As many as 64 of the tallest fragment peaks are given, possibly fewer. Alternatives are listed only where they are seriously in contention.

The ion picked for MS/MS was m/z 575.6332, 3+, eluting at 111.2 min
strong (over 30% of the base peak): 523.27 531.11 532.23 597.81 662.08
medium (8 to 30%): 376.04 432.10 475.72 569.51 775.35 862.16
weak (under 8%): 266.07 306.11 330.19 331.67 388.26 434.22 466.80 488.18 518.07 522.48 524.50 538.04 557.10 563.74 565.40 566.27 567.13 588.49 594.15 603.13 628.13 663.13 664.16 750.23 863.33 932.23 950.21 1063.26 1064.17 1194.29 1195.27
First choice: (tmt)-VGGC(cam)FLSLMPQMR (very strong, 99%)
Modified residues: a TMT 6/10/11-plex tag on the N-terminus and carbamidomethylation on C4
Molecular formula: C72[13C]4H126N19[15N]O19S3
Theoretical neutral mass: 1723.8775 Da
Bonds covered: 6 of 12
Measured neutral mass: 1723.878 Da
Stretches of unproven order: V1-C4, P10-R13
What each peak is: 531.11 -> y4+ | 266.07 -> y4++ | 662.08 -> y5+ | 331.67 -> y5++ | 775.35 -> y6+ | 862.16 -> y7+ | 488.18 -> y8++ | 603.13 -> b4+ | 750.23 -> b5+ | 376.04 -> b5++ | 950.21 -> b7+ | 475.72 -> b7++ | 1063.26 -> b8+ | 1194.29 -> b9+ | 597.81 -> b9++ | 932.23 -> b7-H2O+ | 523.27 -> b8-H2O++ | 432.10 -> b6++ or y7++ | 569.51 -> prec-H2O+++ | 663.13 -> y5+ iso1 | 1064.17 -> b8+ iso1 | 1195.27 -> b9+ iso1

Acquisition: Sample: Mus musculus. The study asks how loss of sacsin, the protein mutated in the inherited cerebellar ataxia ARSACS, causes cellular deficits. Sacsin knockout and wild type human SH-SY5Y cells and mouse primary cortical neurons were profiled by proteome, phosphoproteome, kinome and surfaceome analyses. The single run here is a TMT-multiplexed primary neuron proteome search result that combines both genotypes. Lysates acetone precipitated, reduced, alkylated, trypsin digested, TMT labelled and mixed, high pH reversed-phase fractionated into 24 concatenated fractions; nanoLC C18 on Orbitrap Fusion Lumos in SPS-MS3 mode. The peptides come from proteins digested with trypsin. The method of fragmentation was CID. Low-resolution MS/MS; allow 0.5 m/z on fragment masses.